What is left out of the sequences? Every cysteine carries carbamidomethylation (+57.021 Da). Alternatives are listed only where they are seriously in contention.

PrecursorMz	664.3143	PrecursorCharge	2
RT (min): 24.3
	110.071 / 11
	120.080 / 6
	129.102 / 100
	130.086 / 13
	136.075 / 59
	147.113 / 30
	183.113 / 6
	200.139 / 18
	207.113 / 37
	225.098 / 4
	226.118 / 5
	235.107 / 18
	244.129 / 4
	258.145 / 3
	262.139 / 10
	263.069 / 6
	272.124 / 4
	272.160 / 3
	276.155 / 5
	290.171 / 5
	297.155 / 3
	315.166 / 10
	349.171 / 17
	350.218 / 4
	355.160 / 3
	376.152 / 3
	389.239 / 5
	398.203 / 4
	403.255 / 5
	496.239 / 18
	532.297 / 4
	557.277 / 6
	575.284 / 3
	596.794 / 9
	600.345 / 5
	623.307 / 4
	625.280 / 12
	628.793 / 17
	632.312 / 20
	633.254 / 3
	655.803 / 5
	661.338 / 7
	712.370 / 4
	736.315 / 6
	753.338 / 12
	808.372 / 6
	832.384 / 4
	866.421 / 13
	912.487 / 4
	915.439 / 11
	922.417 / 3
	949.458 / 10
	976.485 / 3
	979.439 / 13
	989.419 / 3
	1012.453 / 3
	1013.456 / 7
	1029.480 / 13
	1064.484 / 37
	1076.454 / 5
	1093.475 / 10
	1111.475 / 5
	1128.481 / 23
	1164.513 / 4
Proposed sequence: AKDM[+15.9949]LQEFSDK
ID confidence: very strong, 99%
Mods: oxidation on M4; Calculated mass: 1326.6126 Da; Matched intensity: 60%; Bond coverage: 10 of 10; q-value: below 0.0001; Order not shown by the fragments: none
Peak labels: y(1)-H2O = 129.102, y(9)-CH4SO = 1064.484, y(1) = 147.113, y(9) = 1128.481, precursor-CH4SO(2+) = 632.312, y(4) = 496.239, b(2) = 200.139, y(3) = 349.171, y(10)(2+) = 628.793, y(1)-NH3 = 130.086, y(7) = 866.421, y(5) = 625.280, y(6) = 753.338, y(2) = 262.139, y(8)-CH4SO = 949.458, b(3) = 315.166, y(10)-CH4SO(2+) = 596.794, y(8) = 1013.456, Imm-F = 120.080, b(5)-H2O = 557.277, y(6)-NH3 = 736.315, b(2)-NH3 = 183.113, precursor-NH3(2+) = 655.803, b(7) = 832.384, b(4)-CH4SO = 398.203, y(2)-H2O = 244.129, b(3)-H2O = 297.155, int DM[+15.9949]L = 376.152, b(5) = 575.284

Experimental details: Species: Prevotella intermedia ATCC 25611 = DSM 20706. Sample conditions: strain: ATCC 25611; medium: brain-heart infusion and tryptic soy broth with hemin, vitamin K and cysteine; time: 24 h growth. Proteolytic enzyme: trypsin. Instrument of acquisition: Orbitrap Fusion Lumos.